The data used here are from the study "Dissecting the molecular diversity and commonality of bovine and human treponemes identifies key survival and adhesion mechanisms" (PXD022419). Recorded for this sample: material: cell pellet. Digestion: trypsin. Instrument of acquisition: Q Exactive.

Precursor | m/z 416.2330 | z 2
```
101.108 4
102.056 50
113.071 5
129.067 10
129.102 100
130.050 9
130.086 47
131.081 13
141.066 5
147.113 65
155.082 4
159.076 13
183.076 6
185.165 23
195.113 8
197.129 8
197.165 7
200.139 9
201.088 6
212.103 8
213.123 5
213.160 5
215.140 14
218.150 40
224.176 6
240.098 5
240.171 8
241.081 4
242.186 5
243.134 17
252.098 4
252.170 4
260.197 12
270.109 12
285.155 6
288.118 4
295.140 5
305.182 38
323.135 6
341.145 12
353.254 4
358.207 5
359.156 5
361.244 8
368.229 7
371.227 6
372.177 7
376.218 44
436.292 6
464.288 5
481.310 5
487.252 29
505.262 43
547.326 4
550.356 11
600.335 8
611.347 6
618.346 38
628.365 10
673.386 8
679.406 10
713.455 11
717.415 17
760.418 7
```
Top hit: ASGNIEIK, probability 98%
PTMs: none
Precursor error: +2.0 ppm
Share of listed intensity explained: 37%
Bonds covered: 4 of 7
Observed mass: 830.451 Da
Explained peaks:
101.108,Imm-K
102.056,Imm-E
129.102,y1-18
130.086,y1-17
131.081,a2
141.066,b2-18
147.113,y1
159.076,b2
242.186,y2-18
260.197,y2
371.227,y3-18
673.386,y6
760.418,y7
Likely also present: KKIEELEASAK/3 at m/z 415.91, with y2 218.150, y3 305.182, y4 376.218, y5 505.262, y6 618.346, b5 628.365